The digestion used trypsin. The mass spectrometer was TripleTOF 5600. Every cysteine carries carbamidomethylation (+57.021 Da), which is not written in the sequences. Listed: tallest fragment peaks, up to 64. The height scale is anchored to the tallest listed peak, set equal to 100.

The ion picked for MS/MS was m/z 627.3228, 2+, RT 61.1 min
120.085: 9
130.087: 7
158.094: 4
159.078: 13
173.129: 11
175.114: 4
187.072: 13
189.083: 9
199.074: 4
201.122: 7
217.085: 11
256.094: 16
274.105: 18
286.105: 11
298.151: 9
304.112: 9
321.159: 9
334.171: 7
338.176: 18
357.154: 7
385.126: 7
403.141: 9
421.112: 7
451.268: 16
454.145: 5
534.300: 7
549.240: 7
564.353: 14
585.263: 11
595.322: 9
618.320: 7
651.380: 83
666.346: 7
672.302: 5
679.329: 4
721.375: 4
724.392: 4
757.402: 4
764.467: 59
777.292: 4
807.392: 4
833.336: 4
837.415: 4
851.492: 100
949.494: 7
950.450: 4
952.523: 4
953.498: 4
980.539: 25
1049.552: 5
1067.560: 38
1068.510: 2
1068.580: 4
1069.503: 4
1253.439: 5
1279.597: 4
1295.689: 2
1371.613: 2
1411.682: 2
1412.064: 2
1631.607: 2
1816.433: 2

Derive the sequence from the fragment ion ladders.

Neutral precursor mass: 1252.631 Da, from m/z 627.3228 at charge 2+.

y ions in order from the C-terminus, measured from water plus a proton (19.018):
y2 338.176: +319.158 = a gap, perhaps R + Y
y3 451.268: +113.092 = L/I
y4 564.353: +113.085 = L/I
y5 651.380: +87.027 = S
y6 764.467: +113.087 = L/I
y7 851.492: +87.025 = S
y8 980.539: +129.047 = E
y9 1067.560: +87.021 = S
Last y ion to whole peptide (MH+): 186.08 = a gap, perhaps W, or A + D, or E + G

With a proton (1.007) as the starting point, the b ladder from the N-terminus reads:
b 187.072: +186.065 = a gap, perhaps W, or A + D, or E + G
b 274.105: +87.033 = S
b 403.141: +129.036 = E

Result: <186.065>SESLSLL<319.158>, incomplete where a mass is shown. L = Leu or Ile.

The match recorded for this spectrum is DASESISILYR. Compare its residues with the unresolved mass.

186.065 Da is DA, whose residues add up to 186.064.
319.158 Da is YR, whose residues add up to 319.164.
The whole peptide comes to 1252.630 Da, against 1252.631 measured.

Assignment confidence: 0.99
Fragment ions: y2 = 338.18, y3 = 451.27, y4 = 564.35, y5 = 651.38, y6 = 764.47, y7 = 851.49, y8 = 980.54, y9 = 1067.56, y9++ = 534.30, b2 = 187.07, b3 = 274.11, b4 = 403.14, y1-NH3 = 158.09, y2-NH3 = 321.16, y9-H2O = 1049.55, b3-H2O = 256.09, b6-H2O = 585.26, a2 = 159.08, precursor-H2O++ = 618.32, internal SI-CO = 173.13, internal SI = 201.12, internal SES-H2O = 286.11, internal SES = 304.11